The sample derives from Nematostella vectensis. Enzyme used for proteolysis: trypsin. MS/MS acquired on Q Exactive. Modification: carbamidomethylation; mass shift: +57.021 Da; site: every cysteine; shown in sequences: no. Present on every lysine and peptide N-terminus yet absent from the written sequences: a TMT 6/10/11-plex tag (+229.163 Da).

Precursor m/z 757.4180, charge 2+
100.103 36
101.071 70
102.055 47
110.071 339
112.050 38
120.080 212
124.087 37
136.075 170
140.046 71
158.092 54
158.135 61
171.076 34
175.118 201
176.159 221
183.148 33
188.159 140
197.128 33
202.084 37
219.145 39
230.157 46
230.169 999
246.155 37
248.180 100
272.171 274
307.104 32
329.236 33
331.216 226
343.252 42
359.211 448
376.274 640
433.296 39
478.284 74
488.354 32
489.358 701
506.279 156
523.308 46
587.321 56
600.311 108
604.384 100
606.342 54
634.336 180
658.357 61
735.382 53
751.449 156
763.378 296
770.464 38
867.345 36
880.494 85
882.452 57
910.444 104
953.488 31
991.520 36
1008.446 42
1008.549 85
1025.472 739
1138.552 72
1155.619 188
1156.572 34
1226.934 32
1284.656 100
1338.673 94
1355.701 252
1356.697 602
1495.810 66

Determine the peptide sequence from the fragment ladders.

The precursor, m/z 757.4180 with charge state 2+, has neutral mass 1512.821 Da.

y-ion ladder, read starting at the C-terminus, from H2O plus a proton (19.018):
y1 376.274: +357.256 = K(+229.16)
y2 489.358: +113.084 = L/I
y3 604.384: +115.026 = D
y4 751.449: +147.065 = F
y5 880.494: +129.045 = E
y6 1008.549: +128.055 = Q
y7 1155.619: +147.070 = F
MH+ - last y ion: 358.21 = E with the terminal +229.16

Series: b; read from: N-terminus; start: a proton (1.007):
b1 359.211: +358.204 = E with the terminal +229.16
b2 506.279: +147.068 = F
b3 634.336: +128.057 = Q
b4 763.378: +129.042 = E
b5 910.444: +147.066 = F
b6 1025.472: +115.028 = D
b7 1138.552: +113.080 = L/I
The whole peptide (MH+ - H2O) lies 357.27 above the last b ion, matching K(+229.16)

Answer: the peptide is EFQEFDIK, with calculated mass 1512.823 Da. Telling L from I takes more than these masses.

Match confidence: very high, 99%
What each peak is: 101.07 is immonium Q; 102.06 is immonium E; 120.08 is immonium F; 230.17 is whole tag; 331.22 is a1; 359.21 is b1; 376.27 is y1; 478.28 is a2; 489.36 is y2; 506.28 is b2; 604.38 is y3; 606.34 is a3; 634.34 is b3; 735.38 is a4; 751.45 is y4; 763.38 is b4; 880.49 is y5; 882.45 is a5; 910.44 is b5; 991.52 is y6-NH3; 1008.45 is b6-NH3; 1008.55 is y6; 1025.47 is b6; 1138.55 is b7; 1155.62 is y7